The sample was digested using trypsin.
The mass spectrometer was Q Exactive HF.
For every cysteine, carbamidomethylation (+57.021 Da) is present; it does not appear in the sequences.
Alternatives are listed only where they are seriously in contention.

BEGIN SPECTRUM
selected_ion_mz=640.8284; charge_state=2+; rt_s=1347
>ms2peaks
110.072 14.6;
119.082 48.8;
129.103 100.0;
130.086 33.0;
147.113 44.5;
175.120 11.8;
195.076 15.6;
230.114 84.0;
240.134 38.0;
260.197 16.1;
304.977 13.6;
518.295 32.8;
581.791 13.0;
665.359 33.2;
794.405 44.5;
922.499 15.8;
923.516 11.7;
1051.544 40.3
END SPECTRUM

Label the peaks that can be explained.
147.11 y1; 260.20 y2; 518.30 y5; 665.36 y6; 794.41 y7; 922.50 y8; 1051.54 y9; 230.11 b2; 129.10 y1-H2O; 130.09 y1-NH3; 581.79 y10-NH3^2+

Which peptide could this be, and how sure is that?
TQEKEFSGNIK
Conf.: secure

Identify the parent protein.
Uncharacterized protein (DPMN_036581, A0A9D4RNZ0), residues 240 to 250.

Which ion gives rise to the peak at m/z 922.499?
m/z 922.499 is due to y8, that is, the last 8 residues (KEFSGNIK), charge 1+.

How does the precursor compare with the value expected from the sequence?
Computed m/z 640.8277, giving +1.1 ppm error.